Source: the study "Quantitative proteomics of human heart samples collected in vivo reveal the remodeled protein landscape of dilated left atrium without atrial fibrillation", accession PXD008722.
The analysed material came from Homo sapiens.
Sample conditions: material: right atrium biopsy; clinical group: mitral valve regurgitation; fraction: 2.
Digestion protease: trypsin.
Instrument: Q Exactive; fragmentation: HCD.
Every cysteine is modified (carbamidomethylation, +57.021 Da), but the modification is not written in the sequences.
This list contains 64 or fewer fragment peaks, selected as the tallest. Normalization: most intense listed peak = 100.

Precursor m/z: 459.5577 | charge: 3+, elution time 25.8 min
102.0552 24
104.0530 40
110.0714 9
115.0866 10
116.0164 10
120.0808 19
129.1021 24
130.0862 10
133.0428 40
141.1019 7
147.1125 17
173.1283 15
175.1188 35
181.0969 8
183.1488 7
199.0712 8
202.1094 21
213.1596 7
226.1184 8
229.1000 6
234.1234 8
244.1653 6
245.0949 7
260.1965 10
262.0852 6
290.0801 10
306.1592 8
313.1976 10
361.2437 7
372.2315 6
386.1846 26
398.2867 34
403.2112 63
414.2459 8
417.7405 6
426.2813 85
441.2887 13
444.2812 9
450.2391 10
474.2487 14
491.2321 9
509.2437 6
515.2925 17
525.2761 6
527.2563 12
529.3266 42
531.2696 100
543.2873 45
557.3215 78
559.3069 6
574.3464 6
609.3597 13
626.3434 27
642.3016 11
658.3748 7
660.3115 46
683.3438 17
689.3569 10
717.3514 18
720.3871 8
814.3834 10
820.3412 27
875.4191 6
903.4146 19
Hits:
* RVGLMCEGAPMR: 0.99
PTMs: only the fixed ones
Molecular formula: C55H97N19O16S3
Calculated monoisotopic mass: 1375.6523 Da
Intensity explained: 67%
Cleavages seen: 9 of 11
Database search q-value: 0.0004
From protein: Aminomethyltransferase, mitochondrial (AMT, P48728)
Residues: 320-331
Taxon: Homo sapiens
Stretches of unproven order: R1-G3
What each peak is: E immonium (102.0552), M immonium (104.0530), b2-NH3^2 (120.0808), C(cam) immonium (133.0428), y1 (175.1188), y3^2 (202.1094), GAP internal (226.1184), PM internal (229.1000), CE-CO internal (262.0852), CE internal (290.0801), y2 (306.1592), b3 (313.1976), y3-NH3 (386.1846), a4 (398.2867), y3 (403.2112), b4 (426.2813), y4 (474.2487), b10-H2O^2 (527.2563), a5 (529.3266), y5 (531.2696), b5 (557.3215), y6-H2O (642.3016), y6 (660.3115), a6 (689.3569), b6 (717.3514), y7 (820.3412), a8 (875.4191), b8 (903.4146)